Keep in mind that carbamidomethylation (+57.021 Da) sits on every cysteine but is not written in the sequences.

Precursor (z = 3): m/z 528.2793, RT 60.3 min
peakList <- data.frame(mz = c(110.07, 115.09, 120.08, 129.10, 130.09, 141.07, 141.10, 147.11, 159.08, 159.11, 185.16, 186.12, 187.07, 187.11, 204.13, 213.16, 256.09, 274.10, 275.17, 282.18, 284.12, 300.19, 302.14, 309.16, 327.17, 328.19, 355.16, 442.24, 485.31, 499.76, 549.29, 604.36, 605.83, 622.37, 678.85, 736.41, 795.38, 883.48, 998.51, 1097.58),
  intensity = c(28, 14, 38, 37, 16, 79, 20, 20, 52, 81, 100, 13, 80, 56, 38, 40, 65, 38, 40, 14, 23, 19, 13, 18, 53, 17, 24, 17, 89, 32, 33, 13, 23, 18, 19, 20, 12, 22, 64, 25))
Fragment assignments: 147.11 is y1 +K, 204.13 is y2 +G, 275.17 is y3 +A, 485.31 is y5 +PL, 622.37 is y6 +H, 736.41 is y7 +N, 883.48 is y8 +F, 442.24 is y8(2+), 998.51 is y9 +D, 499.76 is y9(2+), 1097.58 is y10 +V, 549.29 is y10(2+), 605.83 is y11(2+) +L, 187.07 is b2 +AD, 274.10 is b3 +S, 129.10 is y1-18, 130.09 is y1-17, 186.12 is y2-18, 187.11 is y2-17, 256.09 is b3-18, 355.16 is b4-18, 159.08 is a2, 185.16 is int(VL-28), 213.16 is int(VL), 282.18 is int(PLA), 284.12 is int(DSV-18), 300.19 is int(SVL), 302.14 is int(DSV), 110.07 is imm(H), 120.08 is imm(F)
Peptide: ADSVLVDFNHPLAGK (prob. 0.99)
Molecular formula: C71H111N19O22; Calculated monoisotopic mass: 1581.8151 Da; Precursor error: +0.6 ppm

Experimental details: Biological source: Myxococcus xanthus DK 1622. The sample: strain: DK1622 derivative. The proteins were cleaved with trypsin. Tandem mass spectra were obtained on Q Exactive.